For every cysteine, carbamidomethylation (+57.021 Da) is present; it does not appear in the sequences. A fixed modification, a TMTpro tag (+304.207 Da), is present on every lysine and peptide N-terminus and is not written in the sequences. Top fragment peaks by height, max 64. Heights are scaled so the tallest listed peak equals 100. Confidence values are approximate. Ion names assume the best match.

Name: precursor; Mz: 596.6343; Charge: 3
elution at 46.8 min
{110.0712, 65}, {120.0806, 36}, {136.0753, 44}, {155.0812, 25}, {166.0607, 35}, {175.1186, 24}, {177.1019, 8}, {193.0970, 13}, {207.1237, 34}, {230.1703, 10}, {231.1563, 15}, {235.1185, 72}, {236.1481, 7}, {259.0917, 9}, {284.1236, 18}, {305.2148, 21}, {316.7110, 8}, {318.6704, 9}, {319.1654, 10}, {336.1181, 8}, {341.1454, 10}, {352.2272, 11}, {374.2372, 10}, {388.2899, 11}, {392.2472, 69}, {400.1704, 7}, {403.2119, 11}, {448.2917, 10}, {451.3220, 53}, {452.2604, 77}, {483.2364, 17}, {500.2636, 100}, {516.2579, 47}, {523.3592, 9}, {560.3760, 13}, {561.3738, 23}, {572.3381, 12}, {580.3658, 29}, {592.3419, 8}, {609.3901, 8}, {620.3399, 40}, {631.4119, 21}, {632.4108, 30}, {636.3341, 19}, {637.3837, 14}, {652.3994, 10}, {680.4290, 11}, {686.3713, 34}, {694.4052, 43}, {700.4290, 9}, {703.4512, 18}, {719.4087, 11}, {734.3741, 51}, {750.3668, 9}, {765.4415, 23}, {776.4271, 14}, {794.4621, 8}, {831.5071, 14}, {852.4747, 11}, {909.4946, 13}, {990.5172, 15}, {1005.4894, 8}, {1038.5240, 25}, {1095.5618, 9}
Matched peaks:
mz,ion
110.0712,imm(H)
120.0806,imm(F)
175.1186,y1
305.2148,whole tag
319.1654,y5++
392.2472,b1
403.2119,y3
483.2364,y4-NH3
500.2636,y4
572.3381,b3-CH4SO
636.3341,b3
734.3741,y6
990.5172,b7-CH4SO
Top candidate: SPM(+15.99)VGFDPHPPMR, 0.75; or SPMVGFDPHPPM(+15.99)R, 0.20
The doubt is over which residue is modified.
Precursor neutral mass: 1786.881 Da

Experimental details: Taxon: Homo sapiens. Recorded for this sample: material: cells. Proteins were cut into peptides with trypsin. Method used for fragmentation: HCD.